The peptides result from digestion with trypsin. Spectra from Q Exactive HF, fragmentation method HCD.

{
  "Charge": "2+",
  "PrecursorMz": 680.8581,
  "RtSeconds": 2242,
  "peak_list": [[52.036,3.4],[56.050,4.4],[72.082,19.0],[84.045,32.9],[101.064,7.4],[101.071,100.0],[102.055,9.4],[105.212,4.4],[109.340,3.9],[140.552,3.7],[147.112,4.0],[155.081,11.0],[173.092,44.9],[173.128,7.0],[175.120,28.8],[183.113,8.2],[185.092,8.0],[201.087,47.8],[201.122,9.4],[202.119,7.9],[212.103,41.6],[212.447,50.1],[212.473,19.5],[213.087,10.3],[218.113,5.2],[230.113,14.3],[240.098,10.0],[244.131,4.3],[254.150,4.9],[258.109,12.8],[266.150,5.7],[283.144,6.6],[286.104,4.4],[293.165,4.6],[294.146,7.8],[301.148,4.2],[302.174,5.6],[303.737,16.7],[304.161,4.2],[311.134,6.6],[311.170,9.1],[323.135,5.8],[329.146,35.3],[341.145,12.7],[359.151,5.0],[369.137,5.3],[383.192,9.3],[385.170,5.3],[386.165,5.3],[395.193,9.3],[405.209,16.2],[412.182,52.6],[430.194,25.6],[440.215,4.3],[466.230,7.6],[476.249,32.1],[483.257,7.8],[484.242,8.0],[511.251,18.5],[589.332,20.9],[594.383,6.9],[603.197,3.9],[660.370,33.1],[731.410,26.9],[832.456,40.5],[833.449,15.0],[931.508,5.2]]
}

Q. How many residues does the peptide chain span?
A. The peptide is 13 residues long.

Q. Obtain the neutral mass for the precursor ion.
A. Subtract 1.00728 from the m/z and multiply the result by 2: 1359.702 Da.

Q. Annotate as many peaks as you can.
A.
175.120 → y1
304.161 → y2
405.209 → y3
476.249 → y4
589.332 → y5
660.370 → y6
731.410 → y7
832.456 → y8
201.087 → b2
329.146 → b3
430.194 → b4
311.134 → b3-H2O
412.182 → b4-H2O
511.251 → b5-H2O
173.092 → a2
301.148 → a3
173.128 → int TV-CO
183.113 → int TV-H2O
201.122 → int TV
202.119 → int QT-CO
212.103 → int QT-H2O
230.113 → int QT
240.098 → int EQ-H2O
244.131 → int TAA
258.109 → int EQ
302.174 → int TVT
72.082 → imm(V)
84.045 → imm(E-H2O)
101.071 → imm(Q)
102.055 → imm(E)

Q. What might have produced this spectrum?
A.
1. AEQTVTAALATER - confident

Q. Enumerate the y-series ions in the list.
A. y1, y2, y3, y4, y5, y6, y7 and y8.